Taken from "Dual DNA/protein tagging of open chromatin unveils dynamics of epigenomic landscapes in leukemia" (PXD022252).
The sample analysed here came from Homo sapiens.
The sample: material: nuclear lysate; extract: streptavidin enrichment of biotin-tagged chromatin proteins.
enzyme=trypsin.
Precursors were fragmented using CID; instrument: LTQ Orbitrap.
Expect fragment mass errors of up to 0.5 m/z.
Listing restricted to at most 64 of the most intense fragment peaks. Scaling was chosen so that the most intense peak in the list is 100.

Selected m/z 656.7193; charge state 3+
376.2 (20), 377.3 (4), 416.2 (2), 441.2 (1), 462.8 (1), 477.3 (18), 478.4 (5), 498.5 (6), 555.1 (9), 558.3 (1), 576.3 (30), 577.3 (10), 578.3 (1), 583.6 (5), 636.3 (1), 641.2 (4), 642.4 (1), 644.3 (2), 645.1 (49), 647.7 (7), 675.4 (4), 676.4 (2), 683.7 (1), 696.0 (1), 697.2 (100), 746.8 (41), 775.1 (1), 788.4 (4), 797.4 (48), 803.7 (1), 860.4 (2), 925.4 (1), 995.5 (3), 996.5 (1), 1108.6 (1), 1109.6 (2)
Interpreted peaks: 376.2 is y1 | 477.3 is y2 | 576.3 is y3 | 675.4 is y4 | 641.2 is b3 | 995.5 is b6 | 498.5 is b6++ | 1108.6 is b7 | 555.1 is b7++ | 697.2 is b10++ | 746.8 is b11++ | 797.4 is b12++ | 377.3 is y1 isotope | 478.4 is y2 isotope | 577.3 is y3 isotope | 642.4 is b3 isotope | 676.4 is y4 isotope | 996.5 is b6 isotope
Best candidate: [+229.1629]-WPQPWALGQVVTK[+229.1629]
Confidence in the match: 99%
Modified residues: a TMT 6/10/11-plex tag on the N-terminus and a TMT 6/10/11-plex tag on K13
Theoretical neutral mass: 1967.1398 Da
Error: -1.9 ppm
Backbone bonds with an ion: 7 of 12
Protein match: Leucine-rich repeat and WD repeat-containing protein 1 (LRWD1, Q9UFC0)
Precursor neutral mass: 1967.136 Da